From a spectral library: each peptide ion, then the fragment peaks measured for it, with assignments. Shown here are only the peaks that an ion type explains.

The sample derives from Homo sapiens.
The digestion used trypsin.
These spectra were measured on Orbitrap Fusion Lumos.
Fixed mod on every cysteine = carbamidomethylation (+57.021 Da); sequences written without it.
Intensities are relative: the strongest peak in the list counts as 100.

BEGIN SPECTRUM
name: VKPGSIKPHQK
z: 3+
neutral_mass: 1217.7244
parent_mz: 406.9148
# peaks
(129.102 100) y(1)-H2O
(496.286 20) y(9)++
(509.284 16) y(4)
(894.511 11) y(8)
(487.287 10) y(9)-H2O++
(637.377 7) y(5)
(258.145 7) y(2)-NH3
(242.115 6) internal PGS
(447.760 6) y(8)++
(275.171 6) y(2)
(412.235 5) y(3)
(491.270 4) y(4)-H2O
(147.113 4) y(1)
(130.086 4) y(1)-NH3
(228.172 3) b(2)
END SPECTRUM
Assignment confidence: very high

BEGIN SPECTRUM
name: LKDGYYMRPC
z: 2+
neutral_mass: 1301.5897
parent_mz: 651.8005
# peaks
(1061.415 100) y(8)
(946.391 45) y(7)
(726.306 22) y(5)
(595.259 21) y(9)++
(276.101 14) y(2)
(889.367 10) y(6)
(242.185 10) b(2)
(357.213 7) b(3)
(563.243 6) y(4)
(136.076 5) immonium Y
(1027.504 5) b(8)
(642.791 4) parent-H2O++
(336.116 3) internal DGY
END SPECTRUM
Assignment confidence: very high